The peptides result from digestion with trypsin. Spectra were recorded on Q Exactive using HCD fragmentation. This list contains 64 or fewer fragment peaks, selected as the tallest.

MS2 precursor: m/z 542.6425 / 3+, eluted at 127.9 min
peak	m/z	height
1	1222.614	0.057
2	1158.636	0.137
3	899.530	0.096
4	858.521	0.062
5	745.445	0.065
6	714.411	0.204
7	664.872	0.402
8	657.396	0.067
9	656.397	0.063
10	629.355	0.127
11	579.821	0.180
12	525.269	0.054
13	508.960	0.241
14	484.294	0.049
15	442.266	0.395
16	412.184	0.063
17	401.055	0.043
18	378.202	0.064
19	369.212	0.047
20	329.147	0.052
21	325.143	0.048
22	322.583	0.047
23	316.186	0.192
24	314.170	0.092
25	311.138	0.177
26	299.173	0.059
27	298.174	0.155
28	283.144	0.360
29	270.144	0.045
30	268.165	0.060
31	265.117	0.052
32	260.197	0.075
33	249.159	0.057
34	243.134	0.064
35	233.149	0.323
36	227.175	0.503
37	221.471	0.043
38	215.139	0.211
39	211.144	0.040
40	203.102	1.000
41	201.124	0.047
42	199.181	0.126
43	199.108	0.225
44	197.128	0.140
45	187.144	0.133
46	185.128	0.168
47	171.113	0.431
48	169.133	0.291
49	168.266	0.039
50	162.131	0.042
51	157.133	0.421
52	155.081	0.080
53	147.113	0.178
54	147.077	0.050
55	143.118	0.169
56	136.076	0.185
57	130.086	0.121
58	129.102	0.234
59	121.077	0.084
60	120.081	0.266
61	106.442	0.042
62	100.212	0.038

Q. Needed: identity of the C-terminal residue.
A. K (lysine).

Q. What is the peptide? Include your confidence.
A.
1. TPVAVGDQLDKELLK, probability 0.99

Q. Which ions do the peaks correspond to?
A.
129.102	y1-H2O
130.086	y1-NH3
147.113	y1
171.113	a2
187.144	y3++
199.108	b2
260.197	y2
268.165	int(PVA)
298.174	b3
369.212	b4
508.960	y14+++
579.821	y10++
629.355	y11++
664.872	y12++
714.411	y13++
745.445	y6
858.521	y7
1158.636	y10